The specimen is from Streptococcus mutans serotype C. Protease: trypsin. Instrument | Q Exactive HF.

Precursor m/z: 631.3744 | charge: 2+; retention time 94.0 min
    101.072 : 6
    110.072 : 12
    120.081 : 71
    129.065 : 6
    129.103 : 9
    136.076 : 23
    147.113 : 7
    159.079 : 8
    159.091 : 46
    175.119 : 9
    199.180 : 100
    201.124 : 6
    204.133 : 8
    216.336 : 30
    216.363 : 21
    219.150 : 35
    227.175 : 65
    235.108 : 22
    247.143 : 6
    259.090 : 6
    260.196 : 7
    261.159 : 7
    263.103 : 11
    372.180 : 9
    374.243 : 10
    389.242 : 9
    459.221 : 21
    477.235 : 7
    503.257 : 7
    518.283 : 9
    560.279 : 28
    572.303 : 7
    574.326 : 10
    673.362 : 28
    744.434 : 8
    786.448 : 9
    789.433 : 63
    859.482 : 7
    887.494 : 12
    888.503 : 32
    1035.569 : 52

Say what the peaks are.
  147.11 y1
  260.20 y2
  389.24 y3
  518.28 y4
  789.43 y7
  888.50 y8
  1035.57 y9
  227.18 b2
  374.24 b3
  129.10 y1-H2O
  199.18 a2
  219.15 int. FV-CO
  247.14 int. FV
  259.09 int. EE
  261.16 int. IF
  120.08 immonium F

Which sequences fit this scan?
LIFVGTLEELK
Confidence in the match: 99%

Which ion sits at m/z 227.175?
Assignment for m/z 227.175: b2, i.e. the first 2 residues (LI), charge 1+.

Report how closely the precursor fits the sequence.
Calculated m/z: 631.3737; error: +1.0 ppm.